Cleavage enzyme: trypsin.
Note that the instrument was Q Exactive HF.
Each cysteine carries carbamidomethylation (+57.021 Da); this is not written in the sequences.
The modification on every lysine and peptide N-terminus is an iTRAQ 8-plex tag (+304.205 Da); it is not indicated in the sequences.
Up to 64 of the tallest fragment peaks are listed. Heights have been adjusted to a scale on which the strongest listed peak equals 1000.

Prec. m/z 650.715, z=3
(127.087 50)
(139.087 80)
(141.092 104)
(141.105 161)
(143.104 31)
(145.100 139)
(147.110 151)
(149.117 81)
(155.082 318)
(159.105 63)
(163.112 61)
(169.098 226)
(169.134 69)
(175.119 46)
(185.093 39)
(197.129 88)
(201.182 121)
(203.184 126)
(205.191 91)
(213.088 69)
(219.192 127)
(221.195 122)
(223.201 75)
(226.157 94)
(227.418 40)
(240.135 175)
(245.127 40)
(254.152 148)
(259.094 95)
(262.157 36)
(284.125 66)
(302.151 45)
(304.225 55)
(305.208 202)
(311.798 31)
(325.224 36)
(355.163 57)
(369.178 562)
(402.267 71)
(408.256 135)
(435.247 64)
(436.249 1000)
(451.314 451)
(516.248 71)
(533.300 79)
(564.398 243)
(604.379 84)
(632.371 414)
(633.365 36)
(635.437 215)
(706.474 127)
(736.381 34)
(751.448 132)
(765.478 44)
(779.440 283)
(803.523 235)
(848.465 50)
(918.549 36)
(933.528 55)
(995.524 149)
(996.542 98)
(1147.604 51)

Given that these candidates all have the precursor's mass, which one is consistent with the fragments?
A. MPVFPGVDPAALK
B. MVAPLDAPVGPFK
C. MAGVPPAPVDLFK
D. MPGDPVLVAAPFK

Answer: A, MPVFPGVDPAALK.

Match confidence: secure, 99%
Peak annotations: 451.314 y1, 226.157 y1^2, 564.398 y2, 635.437 y3, 706.474 y4, 803.523 y5, 402.267 y5^2, 918.549 y6, 436.249 b1, 533.300 b2, 632.371 b3, 779.440 b4, 1147.604 b8, 408.256 a1, 604.379 a3, 127.087 int(PG-CO), 155.082 int(PG), 169.098 int(PA), 240.135 int(PAA), 245.127 int(FP), 305.208 intact tag